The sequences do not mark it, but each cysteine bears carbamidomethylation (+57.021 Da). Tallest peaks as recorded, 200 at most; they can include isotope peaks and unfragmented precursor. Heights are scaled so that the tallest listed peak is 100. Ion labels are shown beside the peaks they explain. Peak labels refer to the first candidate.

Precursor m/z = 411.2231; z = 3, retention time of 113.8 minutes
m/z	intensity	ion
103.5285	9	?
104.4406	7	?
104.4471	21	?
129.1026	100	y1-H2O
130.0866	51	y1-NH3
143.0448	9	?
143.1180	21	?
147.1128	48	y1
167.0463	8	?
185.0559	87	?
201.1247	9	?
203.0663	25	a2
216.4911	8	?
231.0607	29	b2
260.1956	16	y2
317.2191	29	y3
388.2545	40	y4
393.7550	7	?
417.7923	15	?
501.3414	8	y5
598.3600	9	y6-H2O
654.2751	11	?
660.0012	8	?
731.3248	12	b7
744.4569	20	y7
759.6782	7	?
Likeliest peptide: DDSGIKDIAGLK (99%)
Modified residues: none
Calculated monoisotopic mass: 1230.6456 Da
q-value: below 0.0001
Protein's organism: Bordetella bronchiseptica
Precursor neutral mass: 1230.647 Da
Residues the ladder does not order: S3-I5, K6-D7

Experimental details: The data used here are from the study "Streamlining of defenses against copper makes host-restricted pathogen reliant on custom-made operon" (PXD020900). Species: Bordetella bronchiseptica. The sample: material: cells; medium: Stainer-Scholte medium. The enzyme used for digestion was trypsin. Instrument of acquisition: Q Exactive.